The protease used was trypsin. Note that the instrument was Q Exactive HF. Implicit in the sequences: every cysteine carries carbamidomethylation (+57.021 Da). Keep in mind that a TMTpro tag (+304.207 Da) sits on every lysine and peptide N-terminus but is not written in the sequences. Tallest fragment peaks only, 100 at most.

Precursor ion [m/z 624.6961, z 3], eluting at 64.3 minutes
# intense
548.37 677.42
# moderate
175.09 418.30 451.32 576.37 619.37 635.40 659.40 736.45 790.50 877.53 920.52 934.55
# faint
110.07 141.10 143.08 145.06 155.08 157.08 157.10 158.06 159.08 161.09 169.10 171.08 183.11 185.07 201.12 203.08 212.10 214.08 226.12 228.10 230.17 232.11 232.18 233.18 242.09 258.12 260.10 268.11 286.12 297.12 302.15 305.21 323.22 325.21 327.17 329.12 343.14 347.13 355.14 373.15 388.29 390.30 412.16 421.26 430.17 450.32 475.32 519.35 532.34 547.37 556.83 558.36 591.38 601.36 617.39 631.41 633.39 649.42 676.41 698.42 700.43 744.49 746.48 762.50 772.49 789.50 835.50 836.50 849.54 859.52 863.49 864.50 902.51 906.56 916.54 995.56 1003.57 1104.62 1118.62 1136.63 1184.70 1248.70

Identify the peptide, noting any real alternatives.
LTGTLSGW[+15.9949]TSPK - 90%

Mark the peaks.
y1 451.32; y2 548.37; y3 635.40; y4 736.45; y6 995.56; b1 418.30; b2 519.35; b3 576.37; b4 677.42; b5 790.50; b6 877.53; b7 934.55; b8 1136.63; y3-H2O 617.39; y5-H2O 920.52; b3-H2O 558.36; b4-H2O 659.40; b5-H2O 772.49; b6-H2O 859.52; b7-H2O 916.54; b8-H2O 1118.62; a1 390.30; a4 649.42; a5 762.50; a6 849.54; a7 906.56; internal SG 145.06; internal TG 159.08; internal LS-H2O 183.11; internal LS 201.12; internal GW[+15.9949]-CO 232.11; internal GW[+15.9949] 260.10; internal SGW[+15.9949]-H2O 329.12; internal SGW[+15.9949] 347.13; whole tag 305.21